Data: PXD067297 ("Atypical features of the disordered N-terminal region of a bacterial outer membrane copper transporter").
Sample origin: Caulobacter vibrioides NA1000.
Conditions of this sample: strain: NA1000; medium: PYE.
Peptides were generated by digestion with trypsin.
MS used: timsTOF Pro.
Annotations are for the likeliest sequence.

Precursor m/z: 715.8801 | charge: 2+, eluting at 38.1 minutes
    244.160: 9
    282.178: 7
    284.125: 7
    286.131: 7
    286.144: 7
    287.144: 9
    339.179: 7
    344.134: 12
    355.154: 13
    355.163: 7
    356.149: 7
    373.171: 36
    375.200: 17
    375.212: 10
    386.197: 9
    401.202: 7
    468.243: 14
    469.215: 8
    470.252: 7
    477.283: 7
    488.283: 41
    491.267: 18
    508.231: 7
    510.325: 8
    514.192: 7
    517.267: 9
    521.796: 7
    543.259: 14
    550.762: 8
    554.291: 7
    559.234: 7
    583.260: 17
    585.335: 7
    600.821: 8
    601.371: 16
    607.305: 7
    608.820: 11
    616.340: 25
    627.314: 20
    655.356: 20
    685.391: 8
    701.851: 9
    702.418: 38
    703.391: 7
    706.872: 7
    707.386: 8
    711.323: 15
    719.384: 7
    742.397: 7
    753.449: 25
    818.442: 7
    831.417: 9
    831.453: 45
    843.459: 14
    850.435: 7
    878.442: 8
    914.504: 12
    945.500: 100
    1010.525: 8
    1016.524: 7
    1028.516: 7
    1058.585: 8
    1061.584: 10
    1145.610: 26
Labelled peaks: 375.200 = y3, 488.283 = y4, 601.371 = y5, 702.418 = y6, 831.453 = y7, 945.500 = y8, 1058.585 = y9, 1145.610 = y10, 608.820 = y11²⁺, 286.144 = b3, 373.171 = b4, 685.391 = y6-NH3, 355.163 = b4-H2O, 468.243 = b5-H2O, 711.323 = b7-H2O, 706.872 = precursor-H2O²⁺
Proposed peptide: DVASINETILAER
Reliability: almost certain
Elemental formula: C60H103N17O23
Precursor mass error: +3.1 ppm
Intensity explained: 45%
Backbone bonds with an ion: 9 of 12
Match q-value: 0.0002
Protein match: L-lactate dehydrogenase (lldD, B8H3Q5)
Protein positions: 366-378
Precursor neutral mass: 1429.746 Da
Order not shown by the fragments: D1-V2, A11-R13